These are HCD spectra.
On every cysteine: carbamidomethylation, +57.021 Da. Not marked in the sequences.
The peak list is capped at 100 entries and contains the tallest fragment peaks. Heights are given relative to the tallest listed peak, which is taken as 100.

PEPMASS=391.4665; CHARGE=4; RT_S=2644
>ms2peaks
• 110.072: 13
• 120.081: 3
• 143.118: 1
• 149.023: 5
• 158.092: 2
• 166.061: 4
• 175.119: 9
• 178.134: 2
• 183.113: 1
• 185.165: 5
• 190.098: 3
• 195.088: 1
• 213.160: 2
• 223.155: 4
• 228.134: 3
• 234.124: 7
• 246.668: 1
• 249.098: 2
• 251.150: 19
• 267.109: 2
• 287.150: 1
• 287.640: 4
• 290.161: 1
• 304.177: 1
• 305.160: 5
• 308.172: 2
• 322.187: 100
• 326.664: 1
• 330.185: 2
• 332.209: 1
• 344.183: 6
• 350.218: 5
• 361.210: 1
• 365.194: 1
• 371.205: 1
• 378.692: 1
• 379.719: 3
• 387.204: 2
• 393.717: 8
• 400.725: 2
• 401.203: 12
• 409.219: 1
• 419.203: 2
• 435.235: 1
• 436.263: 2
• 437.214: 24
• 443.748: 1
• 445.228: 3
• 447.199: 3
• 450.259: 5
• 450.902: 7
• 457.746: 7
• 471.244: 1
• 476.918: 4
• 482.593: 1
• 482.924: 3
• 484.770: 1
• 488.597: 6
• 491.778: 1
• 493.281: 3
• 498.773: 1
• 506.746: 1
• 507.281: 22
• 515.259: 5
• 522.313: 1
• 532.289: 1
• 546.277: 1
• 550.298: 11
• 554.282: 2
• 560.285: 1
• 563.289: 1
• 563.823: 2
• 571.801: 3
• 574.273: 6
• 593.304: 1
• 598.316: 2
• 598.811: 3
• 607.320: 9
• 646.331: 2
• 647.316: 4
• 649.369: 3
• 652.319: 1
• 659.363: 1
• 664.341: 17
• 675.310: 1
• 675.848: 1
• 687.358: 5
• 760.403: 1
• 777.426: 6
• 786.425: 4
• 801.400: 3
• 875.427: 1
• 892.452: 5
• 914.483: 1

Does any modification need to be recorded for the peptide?
No, nothing to report.

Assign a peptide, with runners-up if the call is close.
VLHGLEHLNLDFR - confident, 99%

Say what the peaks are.
175.119 (y1+), 322.187 (y2+), 437.214 (y3+), 550.298 (y4+), 664.341 (y5+), 777.426 (y6+), 914.483 (y7+), 457.746 (y7++), 607.320 (y10++), 675.848 (y11++), 450.902 (y11+++), 488.597 (y12+++), 213.160 (b2+), 350.218 (b3+), 649.369 (b6+), 786.425 (b7+), 393.717 (b7++), 450.259 (b8++), 507.281 (b9++), 563.823 (b10++), 158.092 (y1-NH3+), 304.177 (y2-H2O+), 305.160 (y2-NH3+), 419.203 (y3-H2O+), 532.289 (y4-H2O+), 646.331 (y5-H2O+), 647.316 (y5-NH3+), 760.403 (y6-NH3+), 598.316 (y10-H2O++), 598.811 (y10-NH3++), 332.209 (b3-H2O+), 185.165 (a2+), 195.088 (internal HG), 223.155 (internal LH-CO), 228.134 (internal LN), 249.098 (internal EH-H2O), 251.150 (internal LH), 267.109 (internal EH), 308.172 (internal LHG), 365.194 (internal HLN), 110.072 (immonium H), 120.081 (immonium F)

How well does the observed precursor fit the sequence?
The error is +0.2 ppm relative to the theoretical m/z of 391.4664.